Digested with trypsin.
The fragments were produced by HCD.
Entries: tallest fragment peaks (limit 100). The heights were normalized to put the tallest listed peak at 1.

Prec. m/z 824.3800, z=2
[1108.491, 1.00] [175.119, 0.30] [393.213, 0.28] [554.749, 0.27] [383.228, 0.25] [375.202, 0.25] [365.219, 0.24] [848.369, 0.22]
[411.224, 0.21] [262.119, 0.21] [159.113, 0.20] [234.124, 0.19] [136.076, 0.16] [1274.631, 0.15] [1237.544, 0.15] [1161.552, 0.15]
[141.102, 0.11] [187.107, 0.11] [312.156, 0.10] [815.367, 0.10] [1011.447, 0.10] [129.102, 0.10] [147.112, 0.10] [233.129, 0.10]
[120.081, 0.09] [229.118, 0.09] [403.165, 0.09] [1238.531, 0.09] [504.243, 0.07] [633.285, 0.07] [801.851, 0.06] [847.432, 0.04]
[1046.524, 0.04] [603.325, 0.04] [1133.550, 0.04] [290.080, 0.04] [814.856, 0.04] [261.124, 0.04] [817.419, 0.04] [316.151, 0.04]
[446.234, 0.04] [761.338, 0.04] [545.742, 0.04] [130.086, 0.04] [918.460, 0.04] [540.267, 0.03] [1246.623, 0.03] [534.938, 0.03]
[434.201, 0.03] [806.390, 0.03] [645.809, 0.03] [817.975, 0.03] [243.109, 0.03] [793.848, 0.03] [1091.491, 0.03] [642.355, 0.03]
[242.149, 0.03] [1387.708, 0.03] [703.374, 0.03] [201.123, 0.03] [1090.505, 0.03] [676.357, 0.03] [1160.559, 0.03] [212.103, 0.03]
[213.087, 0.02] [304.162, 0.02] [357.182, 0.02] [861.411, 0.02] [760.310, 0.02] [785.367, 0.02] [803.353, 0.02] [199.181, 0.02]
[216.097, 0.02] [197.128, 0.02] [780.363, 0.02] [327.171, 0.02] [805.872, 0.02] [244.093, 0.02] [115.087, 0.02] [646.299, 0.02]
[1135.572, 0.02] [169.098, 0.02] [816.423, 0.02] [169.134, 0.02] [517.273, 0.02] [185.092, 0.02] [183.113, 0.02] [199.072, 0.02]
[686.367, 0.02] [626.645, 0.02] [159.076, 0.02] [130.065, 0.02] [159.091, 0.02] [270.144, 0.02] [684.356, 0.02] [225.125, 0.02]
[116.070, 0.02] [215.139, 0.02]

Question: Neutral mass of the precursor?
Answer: Neutral mass: 1646.745 Da; formula: (m/z − 1.00728) × 2.

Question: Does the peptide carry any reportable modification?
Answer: Yes, this peptide carries cyclisation to pyroglutamate on the N-terminus.

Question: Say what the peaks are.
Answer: 175.119 [y1] | 304.162 [y2] | 375.202 [y3] | 504.243 [y4] | 633.285 [y5] | 761.338 [y6] | 848.369 [y7] | 1011.447 [y8] | 1108.491 [y9] | 554.749 [y9(2+)] | 1237.544 [y10] | 225.125 [b2] | 312.156 [b3] | 411.224 [b4] | 540.267 [b5] | 545.742 [y9-H2O(2+)] | 393.213 [b4-H2O] | 197.128 [a2] | 383.228 [a4] | 815.367 [precursor-H2O(2+)] | 159.113 [int SV-CO] | 169.098 [int SV-H2O] | 183.113 [int LS-H2O] | 187.107 [int SV] | 201.123 [int LS] | 216.097 [int SQ] | 229.118 [int VE] | 233.129 [int PY-CO] | 261.124 [int PY] | 316.151 [int SVE] | 136.076 [imm Y]

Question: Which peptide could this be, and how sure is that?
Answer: (-17.03)-QLSVEPYSQEEAER (confidence 99%)

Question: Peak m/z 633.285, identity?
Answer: The signal at m/z 633.285 is annotated y5: the last 5 residues (EEAER), charge 1+.

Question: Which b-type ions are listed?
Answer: b2, b3, b4 and b5.